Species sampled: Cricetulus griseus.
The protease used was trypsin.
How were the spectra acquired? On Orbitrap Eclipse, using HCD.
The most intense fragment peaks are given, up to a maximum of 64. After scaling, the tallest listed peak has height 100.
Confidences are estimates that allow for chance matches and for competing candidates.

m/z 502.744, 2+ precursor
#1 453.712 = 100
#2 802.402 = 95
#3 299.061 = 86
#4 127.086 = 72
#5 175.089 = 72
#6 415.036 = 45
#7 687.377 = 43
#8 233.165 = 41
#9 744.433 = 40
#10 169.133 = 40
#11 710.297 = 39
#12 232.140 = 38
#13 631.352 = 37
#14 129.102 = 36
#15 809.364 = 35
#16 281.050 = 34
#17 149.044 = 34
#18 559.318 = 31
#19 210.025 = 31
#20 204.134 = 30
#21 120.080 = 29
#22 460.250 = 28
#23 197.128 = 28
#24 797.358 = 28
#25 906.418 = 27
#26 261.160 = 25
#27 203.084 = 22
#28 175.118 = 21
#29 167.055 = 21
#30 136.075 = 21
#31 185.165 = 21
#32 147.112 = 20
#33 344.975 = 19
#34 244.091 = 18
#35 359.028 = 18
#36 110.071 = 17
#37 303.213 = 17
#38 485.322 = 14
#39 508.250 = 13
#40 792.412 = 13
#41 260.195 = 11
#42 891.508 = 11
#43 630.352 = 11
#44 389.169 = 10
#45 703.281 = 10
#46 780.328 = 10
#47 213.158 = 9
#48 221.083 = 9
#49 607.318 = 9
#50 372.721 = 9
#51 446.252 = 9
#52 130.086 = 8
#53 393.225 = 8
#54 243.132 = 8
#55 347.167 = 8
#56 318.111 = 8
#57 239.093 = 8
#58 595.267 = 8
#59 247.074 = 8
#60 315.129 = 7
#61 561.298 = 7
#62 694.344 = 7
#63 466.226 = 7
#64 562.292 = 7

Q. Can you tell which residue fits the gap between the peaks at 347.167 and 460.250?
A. That is a gap of 113.083, so it matches leucine or isoleucine (L/I) (residue mass 113.084).

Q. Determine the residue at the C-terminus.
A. Arginine, symbol R.

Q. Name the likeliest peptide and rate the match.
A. AMDGAVLDGR
Confidence: almost certain, 99%
Could also be: none in contention

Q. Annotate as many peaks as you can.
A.
ion	m/z
a2	175.09
y1	175.12
b2	203.08
y2	232.14
internal DGA	244.09
b3	318.11
y3	347.17
y4	460.25
y5	559.32
y6	630.35
y7	687.38
y8	802.40